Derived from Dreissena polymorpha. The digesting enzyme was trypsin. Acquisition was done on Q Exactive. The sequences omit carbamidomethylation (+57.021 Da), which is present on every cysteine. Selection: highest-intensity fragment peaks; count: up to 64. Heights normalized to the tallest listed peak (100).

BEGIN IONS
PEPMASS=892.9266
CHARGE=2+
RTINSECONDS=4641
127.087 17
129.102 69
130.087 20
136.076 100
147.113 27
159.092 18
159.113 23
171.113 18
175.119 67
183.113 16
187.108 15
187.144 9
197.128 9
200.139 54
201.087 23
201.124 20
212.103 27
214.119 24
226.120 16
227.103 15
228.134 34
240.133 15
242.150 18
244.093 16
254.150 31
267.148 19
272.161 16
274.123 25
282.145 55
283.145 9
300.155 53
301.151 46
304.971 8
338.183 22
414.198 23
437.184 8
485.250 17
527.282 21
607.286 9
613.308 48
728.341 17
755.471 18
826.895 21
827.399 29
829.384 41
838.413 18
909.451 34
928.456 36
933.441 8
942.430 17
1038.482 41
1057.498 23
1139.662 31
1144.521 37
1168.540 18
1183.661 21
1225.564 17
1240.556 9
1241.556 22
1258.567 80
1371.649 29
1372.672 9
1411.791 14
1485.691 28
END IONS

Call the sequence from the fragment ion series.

The precursor at m/z 892.9266 with charge 2+ has a neutral mass of 1783.839 Da.

For the y series, read from the C-terminus and start from water plus a proton (19.018):
y1 175.119: +156.101 = R
y2 338.183: +163.064 = Y
y3 485.250: +147.067 = F
y4 613.308: +128.058 = Q
y5 728.341: +115.033 = D
y6 829.384: +101.043 = T
y7 928.456: +99.072 = V
y9 1144.521: +216.065 = maybe D + T, or E + S; order not shown
y10 1258.567: +114.046 = N
y11 1371.649: +113.082 = L/I
y12 1485.691: +114.042 = N
End of the y ladder to MH+: 299.15 = maybe L/I + W; order not shown

b series read N-terminus first; origin at a proton (1.007):
b2 201.087: +200.080 = maybe A + E; order not shown
b3 300.155: +99.068 = V
b4 414.198: +114.043 = N
b5 527.282: +113.084 = L/I

Putting the steps together: [200.080]VNLN[216.065]VTDQFYR. This is not a full sequence. Any L could be I.

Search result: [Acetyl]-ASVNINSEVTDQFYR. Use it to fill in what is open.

Gap 200.080 -> [Acetyl]-AS (200.080)
Gap 216.065 -> SE (216.075)
Peptide mass: 1783.838 Da (calculated).

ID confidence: 0.99
Interpreted peaks: imm(Y) 136.08, y10 1258.57, y1 175.12, b3-18 282.15, internal-NI-28 200.14, b3 300.16, y4 613.31, internal-SVN 301.15, y6 829.38, y9 1144.52, y7 928.46, internal-NI 228.13, y14-18(2+) 827.40, y11 1371.65, y12 1485.69, internal-VN 214.12, b2 201.09, internal-SV-28 159.11, b4 414.20, y2 338.18, b5 527.28, internal-VT 201.12, y5 728.34, y3 485.25, a3 272.16, internal-DQ 244.09, internal-VT-18 183.11, internal-SV 187.11, y10-18 1240.56